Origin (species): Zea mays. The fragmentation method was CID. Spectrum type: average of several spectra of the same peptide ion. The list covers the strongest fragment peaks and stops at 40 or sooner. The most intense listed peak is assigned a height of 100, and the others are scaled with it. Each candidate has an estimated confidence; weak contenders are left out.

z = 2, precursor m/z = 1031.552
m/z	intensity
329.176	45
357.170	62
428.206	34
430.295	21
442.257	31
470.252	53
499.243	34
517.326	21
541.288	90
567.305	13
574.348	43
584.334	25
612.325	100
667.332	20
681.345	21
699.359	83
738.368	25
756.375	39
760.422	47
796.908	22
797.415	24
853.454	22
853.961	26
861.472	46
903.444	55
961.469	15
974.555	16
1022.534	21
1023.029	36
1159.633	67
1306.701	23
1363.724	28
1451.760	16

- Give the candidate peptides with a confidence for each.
  AGDIIAASGFGAGLTWGSAIVK
Match probability: 99%

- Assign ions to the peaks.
  - a(4), 329.176
- b(4), 357.170
- y(4), 430.295
- a(5), 442.257
- b(5), 470.252
- y(5), 517.326
- b(6), 541.288
- y(6), 574.348
- a(7), 584.334
- b(7), 612.325
- b(8)-H2O, 681.345
- b(8), 699.359
- b(9)-H2O, 738.368
- b(9), 756.375
- y(7), 760.422
- y(17)²⁺, 796.908
- y(17)²⁺ 13C, 797.415
- y(18)²⁺, 853.454
- y(18)²⁺ 13C, 853.961
- y(8), 861.472
- b(10), 903.444
- y(9), 974.555
- precursor-H2O²⁺, 1022.534
- precursor-NH3²⁺, 1023.029
- y(12), 1159.633
- y(13), 1306.701
- y(14), 1363.724

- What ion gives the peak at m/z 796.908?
  That peak, m/z 796.908, is y(17)²⁺: the last 17 residues (AASGFGAGLTWGSAIVK), charge 2+.

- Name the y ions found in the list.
  y4, y5, y6, y7, y8, y9, y12, y13, y14, y17 and y18.

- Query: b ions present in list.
  b4, b5, b6, b7, b8, b9 and b10.

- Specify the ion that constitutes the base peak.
  m/z 612.325 = b(7); the first 7 residues (AGDIIAA), charge 1+.